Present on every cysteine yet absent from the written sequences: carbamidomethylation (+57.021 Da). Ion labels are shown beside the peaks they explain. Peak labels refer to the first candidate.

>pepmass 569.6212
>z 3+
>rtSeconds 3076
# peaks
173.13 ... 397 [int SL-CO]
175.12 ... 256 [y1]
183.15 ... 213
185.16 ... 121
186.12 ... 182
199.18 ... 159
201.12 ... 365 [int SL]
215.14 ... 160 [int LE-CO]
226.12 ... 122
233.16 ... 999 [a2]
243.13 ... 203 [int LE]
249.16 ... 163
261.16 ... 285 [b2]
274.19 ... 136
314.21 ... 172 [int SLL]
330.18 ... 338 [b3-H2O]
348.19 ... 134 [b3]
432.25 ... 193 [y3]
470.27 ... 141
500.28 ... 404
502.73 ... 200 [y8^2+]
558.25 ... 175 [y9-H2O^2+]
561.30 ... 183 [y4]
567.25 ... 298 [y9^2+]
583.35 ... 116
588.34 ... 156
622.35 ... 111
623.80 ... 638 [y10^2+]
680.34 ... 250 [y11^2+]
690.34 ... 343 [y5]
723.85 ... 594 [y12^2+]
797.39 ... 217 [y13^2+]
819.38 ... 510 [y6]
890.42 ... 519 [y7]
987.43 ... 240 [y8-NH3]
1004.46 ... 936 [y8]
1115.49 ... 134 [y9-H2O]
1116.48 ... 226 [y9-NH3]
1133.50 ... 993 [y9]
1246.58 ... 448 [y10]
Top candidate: IFSLLENAEEEKER
Probability: 99%
Precursor mass error: -6.1 ppm; Order taken from the database: K12-E13

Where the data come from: The digestion used trypsin. Acquisition details: instrument Orbitrap Fusion Lumos, fragmentation HCD.